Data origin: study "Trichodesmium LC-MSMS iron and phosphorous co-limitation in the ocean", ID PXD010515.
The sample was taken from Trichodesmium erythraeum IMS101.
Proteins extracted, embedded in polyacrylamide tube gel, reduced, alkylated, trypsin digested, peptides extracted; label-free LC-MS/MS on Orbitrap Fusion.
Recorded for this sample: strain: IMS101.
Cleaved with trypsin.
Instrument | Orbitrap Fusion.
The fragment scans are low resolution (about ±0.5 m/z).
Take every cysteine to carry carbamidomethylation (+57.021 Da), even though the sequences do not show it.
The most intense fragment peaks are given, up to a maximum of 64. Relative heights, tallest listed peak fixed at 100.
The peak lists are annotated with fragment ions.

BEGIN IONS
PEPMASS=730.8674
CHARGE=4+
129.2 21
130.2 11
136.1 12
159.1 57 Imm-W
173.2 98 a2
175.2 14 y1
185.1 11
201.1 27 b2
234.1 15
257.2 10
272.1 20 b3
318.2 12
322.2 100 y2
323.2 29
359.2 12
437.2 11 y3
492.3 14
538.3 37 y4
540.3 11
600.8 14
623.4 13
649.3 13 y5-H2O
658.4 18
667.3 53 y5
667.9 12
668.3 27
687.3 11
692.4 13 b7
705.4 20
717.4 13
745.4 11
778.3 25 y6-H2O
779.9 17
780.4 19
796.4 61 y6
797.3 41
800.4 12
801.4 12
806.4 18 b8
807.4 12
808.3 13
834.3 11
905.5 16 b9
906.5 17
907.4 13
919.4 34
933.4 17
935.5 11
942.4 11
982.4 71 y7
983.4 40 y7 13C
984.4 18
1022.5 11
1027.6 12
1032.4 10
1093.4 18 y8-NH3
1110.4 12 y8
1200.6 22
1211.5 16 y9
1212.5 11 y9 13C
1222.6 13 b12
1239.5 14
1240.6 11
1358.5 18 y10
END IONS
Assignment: SLALVHANVSDDKLVFTQWEETDFR
Probability correct: 99%
Mods: none | Calculated monoisotopic mass: 2919.4403 Da | Protein: Cytochrome b6-f complex iron-sulfur subunit (petC, Q114L6) | Measured neutral mass: 2919.440 Da | Cleavage: one end was not made by the enzyme